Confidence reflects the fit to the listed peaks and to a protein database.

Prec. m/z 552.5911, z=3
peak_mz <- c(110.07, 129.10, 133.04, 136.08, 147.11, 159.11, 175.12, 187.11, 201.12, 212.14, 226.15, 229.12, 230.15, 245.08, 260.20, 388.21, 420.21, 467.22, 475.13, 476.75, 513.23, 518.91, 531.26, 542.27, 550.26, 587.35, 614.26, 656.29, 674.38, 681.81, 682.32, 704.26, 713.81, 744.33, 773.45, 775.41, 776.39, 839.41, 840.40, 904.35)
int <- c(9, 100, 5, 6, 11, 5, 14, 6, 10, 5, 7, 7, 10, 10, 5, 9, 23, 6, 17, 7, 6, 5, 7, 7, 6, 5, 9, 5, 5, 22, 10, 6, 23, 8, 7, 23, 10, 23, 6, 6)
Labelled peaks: y1+ at 175.12 | y3+ at 467.22 | y4+ at 614.26 | y6+ at 839.41 | y6++ at 420.21 | y7++ at 476.75 | y10++ at 656.29 | y11++ at 713.81 | y12+++ at 518.91 | b2+ at 230.15 | b6+ at 704.26 | y4-CH4SO+ at 550.26 | y6-CH4SO+ at 775.41 | y6-CH4SO++ at 388.21 | y11-CH4SO++ at 681.81 | b2-H2O+ at 212.14 | precursor-CH4SO+++ at 531.26 | internal-DEDD at 475.13 | imm Y at 136.08
Top hit: TKDEDDIPKM[Oxidation]YER [99%]
Modifications: oxidation on M10 | Mass error: +0.4 ppm | Share of listed intensity explained: 48% | Bonds covered: 8 of 12 | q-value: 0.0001

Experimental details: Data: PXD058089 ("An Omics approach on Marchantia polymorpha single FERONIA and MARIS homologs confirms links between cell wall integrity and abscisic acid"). The sample derives from Marchantia polymorpha. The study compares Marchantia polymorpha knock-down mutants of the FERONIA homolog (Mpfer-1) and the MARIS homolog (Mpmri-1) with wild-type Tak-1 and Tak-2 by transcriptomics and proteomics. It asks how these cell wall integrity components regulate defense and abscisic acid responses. Sample details: run type: fraction series; material: thallus with rhizoids; pooled conditions: Tak-1, Tak-2, Mpfer-1, Mpmri-1; extract: strong cation exchange fractionation; fraction: SCX fraction 7. Proteins were cut into peptides with trypsin. Spectra were recorded on Q Exactive Plus using HCD fragmentation.